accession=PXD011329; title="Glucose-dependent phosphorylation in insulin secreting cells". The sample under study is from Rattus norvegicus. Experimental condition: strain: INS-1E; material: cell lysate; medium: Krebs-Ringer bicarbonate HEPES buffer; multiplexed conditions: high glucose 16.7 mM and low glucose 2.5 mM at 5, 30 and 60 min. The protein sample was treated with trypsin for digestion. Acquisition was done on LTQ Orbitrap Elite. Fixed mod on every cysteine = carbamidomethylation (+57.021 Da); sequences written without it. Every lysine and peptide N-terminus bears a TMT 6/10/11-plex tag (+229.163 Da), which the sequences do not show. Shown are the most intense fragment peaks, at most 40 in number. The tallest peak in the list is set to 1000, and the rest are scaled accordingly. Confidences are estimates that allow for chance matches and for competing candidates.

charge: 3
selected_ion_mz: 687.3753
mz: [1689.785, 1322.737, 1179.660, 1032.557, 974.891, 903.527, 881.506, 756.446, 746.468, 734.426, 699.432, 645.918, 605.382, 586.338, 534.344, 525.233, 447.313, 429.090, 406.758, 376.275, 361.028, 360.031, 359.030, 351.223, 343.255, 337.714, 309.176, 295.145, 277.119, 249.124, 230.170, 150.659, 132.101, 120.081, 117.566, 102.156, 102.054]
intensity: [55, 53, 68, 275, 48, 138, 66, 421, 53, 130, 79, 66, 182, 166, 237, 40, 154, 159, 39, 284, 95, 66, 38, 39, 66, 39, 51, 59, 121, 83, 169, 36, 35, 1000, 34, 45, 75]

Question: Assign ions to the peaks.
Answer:
imm. E	102.054
imm. F	120.081
whole tag	230.170
int FE-CO	249.124
int FE	277.119
int FF	295.145
b1	343.255
y1	376.275
y2	447.313
y3	534.344
b4	586.338
y4	605.382
b5	699.432
y5	734.426
b6	756.446
b8	1032.557

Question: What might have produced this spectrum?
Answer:
1) LAGDLGFEFFEASAK [very high, 99%]